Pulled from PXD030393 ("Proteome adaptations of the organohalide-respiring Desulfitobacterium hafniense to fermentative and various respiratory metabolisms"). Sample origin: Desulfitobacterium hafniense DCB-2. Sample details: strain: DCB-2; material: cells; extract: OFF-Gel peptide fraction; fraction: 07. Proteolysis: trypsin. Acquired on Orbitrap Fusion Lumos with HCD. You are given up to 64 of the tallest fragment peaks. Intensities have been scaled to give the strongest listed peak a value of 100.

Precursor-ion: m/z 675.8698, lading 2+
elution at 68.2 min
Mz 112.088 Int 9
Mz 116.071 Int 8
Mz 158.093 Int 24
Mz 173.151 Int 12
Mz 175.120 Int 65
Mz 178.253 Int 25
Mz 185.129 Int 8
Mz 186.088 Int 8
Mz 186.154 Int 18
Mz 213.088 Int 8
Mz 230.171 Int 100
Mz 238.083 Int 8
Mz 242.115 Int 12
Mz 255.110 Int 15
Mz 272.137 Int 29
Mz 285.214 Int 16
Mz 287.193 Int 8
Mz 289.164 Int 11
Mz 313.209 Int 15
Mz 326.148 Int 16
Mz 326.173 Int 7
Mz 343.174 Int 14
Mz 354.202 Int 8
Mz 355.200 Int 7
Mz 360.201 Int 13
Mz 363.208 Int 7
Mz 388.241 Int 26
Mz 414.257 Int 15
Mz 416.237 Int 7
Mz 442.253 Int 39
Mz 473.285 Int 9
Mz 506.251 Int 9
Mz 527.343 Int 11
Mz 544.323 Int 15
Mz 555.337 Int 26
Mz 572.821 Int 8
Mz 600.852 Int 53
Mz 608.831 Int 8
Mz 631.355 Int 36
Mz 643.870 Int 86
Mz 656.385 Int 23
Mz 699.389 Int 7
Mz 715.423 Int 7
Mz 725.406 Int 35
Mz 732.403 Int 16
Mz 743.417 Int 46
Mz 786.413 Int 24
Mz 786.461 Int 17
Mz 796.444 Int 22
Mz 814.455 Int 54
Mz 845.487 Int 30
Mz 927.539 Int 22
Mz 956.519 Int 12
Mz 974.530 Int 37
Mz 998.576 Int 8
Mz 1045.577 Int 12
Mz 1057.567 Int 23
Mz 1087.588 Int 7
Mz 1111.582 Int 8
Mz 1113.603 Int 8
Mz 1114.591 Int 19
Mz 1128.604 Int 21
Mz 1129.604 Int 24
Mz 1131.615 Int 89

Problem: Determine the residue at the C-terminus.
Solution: It is arginine (R).

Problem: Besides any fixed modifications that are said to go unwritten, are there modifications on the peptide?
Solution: Yes. To report: a TMT 6/10/11-plex tag on the N-terminus and oxidation on M1.

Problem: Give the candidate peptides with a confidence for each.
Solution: (tmt)-M(ox)ELTSAIANR (very high, 99%)

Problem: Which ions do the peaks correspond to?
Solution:
mz,ion
112.088,imm R-NH3
158.093,y1-NH3
175.120,y1
230.171,intact tag
272.137,y2-NH3
289.164,y2
343.174,y3-NH3
360.201,y3
442.253,b2-CH4SO
473.285,y4
506.251,b2
544.323,y5
555.337,b3-CH4SO
631.355,y6
643.870,precursor-CH4SO(2+)
656.385,b4-CH4SO
732.403,y7
743.417,b5-CH4SO
814.455,b6-CH4SO
845.487,y8
927.539,b7-CH4SO
956.519,y9-H2O
974.530,y9
998.576,b8-CH4SO